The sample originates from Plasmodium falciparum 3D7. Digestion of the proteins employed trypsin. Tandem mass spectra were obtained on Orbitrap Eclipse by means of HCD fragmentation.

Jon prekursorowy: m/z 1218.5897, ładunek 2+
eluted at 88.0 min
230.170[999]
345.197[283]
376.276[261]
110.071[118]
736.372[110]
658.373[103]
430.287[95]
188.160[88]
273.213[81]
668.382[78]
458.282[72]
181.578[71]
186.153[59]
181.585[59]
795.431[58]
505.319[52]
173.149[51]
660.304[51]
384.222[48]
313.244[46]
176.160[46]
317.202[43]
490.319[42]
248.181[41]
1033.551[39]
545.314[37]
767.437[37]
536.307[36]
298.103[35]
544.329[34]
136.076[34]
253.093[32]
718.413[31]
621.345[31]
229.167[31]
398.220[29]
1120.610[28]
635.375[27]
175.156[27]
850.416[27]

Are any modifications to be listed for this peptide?
Yes. Modification list: a TMT 6/10/11-plex tag on the N-terminus, a TMT 6/10/11-plex tag on K6, phosphorylation on S7, phosphorylation on S8 and a TMT 6/10/11-plex tag on K13.

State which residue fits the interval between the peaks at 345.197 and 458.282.
Observed 113.085, residue mass 113.084, matched to leucine or isoleucine (L/I).

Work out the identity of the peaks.
376.276 = y1, 505.319 = y2, 668.382 = y3, 345.197 = b1, 458.282 = b2, 621.345 = b3, 736.372 = b4, 850.416 = b5, 317.202 = a1, 430.287 = a2, 136.076 = Y immonium, 230.170 = tag ion

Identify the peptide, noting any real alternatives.
#1 [TMT6plex]-DIYDNK[TMT6plex]S[Phospho]S[Phospho]NIYEK[TMT6plex] (0.95)

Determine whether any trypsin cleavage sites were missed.
1, located after K6.

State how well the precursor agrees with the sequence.
Compared with the calculated m/z (1218.5888), the error amounts to +0.7 ppm.